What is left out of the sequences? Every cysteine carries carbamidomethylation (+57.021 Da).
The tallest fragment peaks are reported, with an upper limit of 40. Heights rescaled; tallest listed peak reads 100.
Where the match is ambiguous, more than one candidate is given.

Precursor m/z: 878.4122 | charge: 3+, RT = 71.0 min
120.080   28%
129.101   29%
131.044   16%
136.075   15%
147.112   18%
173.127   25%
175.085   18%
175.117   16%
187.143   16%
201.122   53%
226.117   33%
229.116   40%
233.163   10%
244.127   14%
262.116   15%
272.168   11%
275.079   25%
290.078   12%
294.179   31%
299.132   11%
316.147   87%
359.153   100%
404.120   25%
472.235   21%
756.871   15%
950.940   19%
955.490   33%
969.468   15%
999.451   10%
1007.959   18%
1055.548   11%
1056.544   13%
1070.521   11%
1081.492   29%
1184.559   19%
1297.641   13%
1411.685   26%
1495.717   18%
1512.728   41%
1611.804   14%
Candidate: [Carbamyl]-SLDLFNCEVTNLNDYRENVFK (prob. 99%)
Mods: carbamylation on the N-terminus
Elemental formula: C114H173N31O39S
Calculated monoisotopic mass: 2632.2228 Da
Mass error: -3.0 ppm
Share of listed intensity explained: 79%
From protein: Acidic leucine-rich nuclear phosphoprotein 32 family member A (ANP32A, P39687)
Residues: 117-137
Species: Homo sapiens
Neutral mass: 2632.215 Da
Explained peaks: 147.112 y1, 294.179 y2, 955.490 y7, 1070.521 y8, 1184.559 y9, 1297.641 y10, 1411.685 y11, 1512.728 y12, 756.871 y12²⁺, 1611.804 y13, 950.940 y15²⁺, 1007.959 y16²⁺, 1081.492 y17²⁺, 131.044 b1, 244.127 b2, 359.153 b3, 472.235 b4, 999.451 b16²⁺, 129.101 y1-H2O, 1495.717 y12-NH3, 226.117 b2-H2O, 173.127 internal VT-CO, 201.122 internal VT, 229.116 internal LD, 262.116 internal FN, 275.079 internal NC, 290.078 internal CE, 404.120 internal NCE, 120.080 Imm-F, 136.075 Imm-Y

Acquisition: Species: Homo sapiens. Recorded for this sample: clinical group: histologically normal; time: fetal; material: heart; extract: basic reversed-phase peptide fractionation; method: basic reversed-phase fractionation, LTQ Orbitrap Elite; fraction: 14. Cleaved with trypsin. Fragment ions were generated by HCD.